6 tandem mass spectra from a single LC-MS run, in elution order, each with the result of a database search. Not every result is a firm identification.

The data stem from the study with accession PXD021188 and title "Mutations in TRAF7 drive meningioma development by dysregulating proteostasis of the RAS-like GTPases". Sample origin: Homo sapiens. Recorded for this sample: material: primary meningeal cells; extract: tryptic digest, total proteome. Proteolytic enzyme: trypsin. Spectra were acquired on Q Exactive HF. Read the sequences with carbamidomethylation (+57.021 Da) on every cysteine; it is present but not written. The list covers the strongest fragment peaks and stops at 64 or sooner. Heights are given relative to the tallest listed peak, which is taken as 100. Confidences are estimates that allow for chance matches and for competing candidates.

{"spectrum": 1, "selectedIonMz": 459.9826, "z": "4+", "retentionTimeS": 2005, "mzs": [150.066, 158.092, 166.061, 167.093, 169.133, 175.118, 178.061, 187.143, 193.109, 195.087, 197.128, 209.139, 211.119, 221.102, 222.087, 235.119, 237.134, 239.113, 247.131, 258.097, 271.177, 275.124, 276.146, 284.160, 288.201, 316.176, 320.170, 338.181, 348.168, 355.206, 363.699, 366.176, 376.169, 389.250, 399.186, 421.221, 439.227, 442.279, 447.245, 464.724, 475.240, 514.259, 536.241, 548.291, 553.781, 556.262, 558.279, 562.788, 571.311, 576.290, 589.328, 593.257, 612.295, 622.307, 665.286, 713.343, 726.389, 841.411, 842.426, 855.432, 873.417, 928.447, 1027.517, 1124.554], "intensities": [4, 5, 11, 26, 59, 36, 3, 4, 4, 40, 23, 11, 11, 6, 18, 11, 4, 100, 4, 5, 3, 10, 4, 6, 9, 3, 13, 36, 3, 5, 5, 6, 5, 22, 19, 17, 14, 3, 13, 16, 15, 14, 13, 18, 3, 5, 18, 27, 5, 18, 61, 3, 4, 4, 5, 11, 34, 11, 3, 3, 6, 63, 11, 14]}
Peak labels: none
Rank 1: unknown

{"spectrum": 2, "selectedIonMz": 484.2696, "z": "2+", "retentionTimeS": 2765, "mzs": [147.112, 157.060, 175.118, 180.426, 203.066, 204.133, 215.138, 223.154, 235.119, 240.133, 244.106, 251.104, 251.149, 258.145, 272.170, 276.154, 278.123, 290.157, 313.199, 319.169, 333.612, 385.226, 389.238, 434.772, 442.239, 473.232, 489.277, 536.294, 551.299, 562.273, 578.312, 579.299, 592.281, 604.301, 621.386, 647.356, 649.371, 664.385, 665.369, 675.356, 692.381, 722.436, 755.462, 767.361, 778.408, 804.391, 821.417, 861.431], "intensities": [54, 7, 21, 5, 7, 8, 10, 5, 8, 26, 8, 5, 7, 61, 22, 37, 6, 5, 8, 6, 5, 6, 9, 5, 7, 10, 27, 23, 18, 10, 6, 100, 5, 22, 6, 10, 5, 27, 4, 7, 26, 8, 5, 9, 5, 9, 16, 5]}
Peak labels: none
Rank 1: no reliable match

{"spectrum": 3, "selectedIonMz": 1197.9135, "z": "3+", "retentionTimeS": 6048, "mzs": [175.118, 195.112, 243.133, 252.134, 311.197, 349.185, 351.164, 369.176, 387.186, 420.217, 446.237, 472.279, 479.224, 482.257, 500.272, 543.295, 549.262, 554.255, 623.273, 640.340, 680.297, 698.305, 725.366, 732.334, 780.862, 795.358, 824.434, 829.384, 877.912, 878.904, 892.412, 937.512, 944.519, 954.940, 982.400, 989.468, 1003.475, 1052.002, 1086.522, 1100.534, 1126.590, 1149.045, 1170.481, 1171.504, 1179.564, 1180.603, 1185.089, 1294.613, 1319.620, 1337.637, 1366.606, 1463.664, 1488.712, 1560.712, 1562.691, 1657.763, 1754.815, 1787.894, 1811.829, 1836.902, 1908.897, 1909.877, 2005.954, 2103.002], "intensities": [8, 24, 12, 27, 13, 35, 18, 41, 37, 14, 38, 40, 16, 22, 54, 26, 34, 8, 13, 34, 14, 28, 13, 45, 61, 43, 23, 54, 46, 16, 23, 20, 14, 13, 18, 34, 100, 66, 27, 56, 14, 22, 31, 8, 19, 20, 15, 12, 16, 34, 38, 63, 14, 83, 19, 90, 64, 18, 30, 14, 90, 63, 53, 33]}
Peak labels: none
Rank 1: not identified

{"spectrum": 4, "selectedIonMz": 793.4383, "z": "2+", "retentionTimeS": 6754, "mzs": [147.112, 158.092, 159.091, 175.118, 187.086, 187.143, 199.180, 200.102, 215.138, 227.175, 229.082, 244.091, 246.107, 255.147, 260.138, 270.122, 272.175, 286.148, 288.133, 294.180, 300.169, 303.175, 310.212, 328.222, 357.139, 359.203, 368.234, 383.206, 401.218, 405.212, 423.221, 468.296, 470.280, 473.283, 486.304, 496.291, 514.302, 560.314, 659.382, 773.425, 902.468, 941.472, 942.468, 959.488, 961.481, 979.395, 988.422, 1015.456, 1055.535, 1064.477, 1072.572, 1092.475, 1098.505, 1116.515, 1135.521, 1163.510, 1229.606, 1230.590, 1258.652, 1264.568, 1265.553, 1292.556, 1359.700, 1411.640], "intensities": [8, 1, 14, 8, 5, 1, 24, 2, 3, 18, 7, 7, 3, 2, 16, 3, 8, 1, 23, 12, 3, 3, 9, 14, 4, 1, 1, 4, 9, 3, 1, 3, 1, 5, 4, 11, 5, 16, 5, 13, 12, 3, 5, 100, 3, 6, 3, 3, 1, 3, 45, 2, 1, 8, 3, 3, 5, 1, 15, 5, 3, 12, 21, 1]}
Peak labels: none
Rank 1: none found

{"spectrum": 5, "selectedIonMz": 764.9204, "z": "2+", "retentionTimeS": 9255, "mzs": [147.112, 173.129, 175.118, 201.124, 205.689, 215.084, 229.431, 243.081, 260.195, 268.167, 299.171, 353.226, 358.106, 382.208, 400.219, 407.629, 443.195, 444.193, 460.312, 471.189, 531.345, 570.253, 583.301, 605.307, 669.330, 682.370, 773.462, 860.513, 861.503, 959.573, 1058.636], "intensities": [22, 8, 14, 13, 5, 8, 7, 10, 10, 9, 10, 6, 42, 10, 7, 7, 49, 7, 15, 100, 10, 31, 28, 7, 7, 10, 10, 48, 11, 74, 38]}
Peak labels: none
Rank 1: unassigned

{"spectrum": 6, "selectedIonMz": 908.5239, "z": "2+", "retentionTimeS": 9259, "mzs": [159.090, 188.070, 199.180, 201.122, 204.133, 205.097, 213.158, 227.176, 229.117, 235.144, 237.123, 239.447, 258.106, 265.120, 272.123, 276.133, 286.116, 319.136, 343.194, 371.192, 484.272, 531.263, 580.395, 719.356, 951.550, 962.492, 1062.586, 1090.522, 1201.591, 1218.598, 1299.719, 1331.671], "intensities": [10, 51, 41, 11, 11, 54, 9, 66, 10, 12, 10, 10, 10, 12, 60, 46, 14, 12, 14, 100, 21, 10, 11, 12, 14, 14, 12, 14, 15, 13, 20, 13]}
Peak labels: none
Rank 1: unknown